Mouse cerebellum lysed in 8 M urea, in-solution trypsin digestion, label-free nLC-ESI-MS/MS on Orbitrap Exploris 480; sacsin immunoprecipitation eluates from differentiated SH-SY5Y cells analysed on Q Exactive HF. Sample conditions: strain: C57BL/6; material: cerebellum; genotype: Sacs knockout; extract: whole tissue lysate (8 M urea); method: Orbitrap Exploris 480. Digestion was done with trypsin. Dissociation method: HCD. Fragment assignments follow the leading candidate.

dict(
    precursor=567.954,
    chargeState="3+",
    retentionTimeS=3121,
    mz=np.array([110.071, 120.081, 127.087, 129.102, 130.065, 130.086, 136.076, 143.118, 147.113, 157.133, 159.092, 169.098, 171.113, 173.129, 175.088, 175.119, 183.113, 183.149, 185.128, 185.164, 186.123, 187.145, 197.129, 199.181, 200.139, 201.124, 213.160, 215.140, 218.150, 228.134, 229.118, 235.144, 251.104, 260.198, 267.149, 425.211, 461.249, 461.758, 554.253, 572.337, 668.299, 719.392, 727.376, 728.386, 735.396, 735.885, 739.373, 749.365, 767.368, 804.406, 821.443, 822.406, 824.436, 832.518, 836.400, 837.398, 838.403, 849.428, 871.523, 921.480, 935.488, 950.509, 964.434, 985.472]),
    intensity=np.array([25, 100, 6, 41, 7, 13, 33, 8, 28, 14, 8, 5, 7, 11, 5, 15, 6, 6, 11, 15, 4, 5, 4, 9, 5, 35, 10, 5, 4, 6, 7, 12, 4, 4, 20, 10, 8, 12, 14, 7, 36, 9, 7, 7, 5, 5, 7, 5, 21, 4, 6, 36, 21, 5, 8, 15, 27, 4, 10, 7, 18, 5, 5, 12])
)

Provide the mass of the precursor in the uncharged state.
That works out to 1700.840 Da: (m/z − 1.00728) × 3.

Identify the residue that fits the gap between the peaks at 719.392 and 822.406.
The difference is 103.014, which corresponds to cysteine (C), residue mass 103.009.

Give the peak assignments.
110.07	H immonium
129.10	y1-H2O
130.09	y1-NH3
147.11	y1
200.14	y2-H2O
201.12	y2-NH3
218.15	y2
425.21	b4
554.25	b5
572.34	y6-H2O
668.30	b6
719.39	y7
739.37	y14²⁺
749.37	b7-H2O
767.37	b7
804.41	y8-H2O
822.41	y8
935.49	y9

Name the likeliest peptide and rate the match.
- HSSLENVLCETSLAAK [very high]

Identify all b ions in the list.
b4, b5, b6 and b7.

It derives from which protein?
Rho guanine nucleotide exchange factor 33 (ARHGEF33, A8MVX0, Homo sapiens), residues 250 to 265; number of other genes with the same peptide: 1.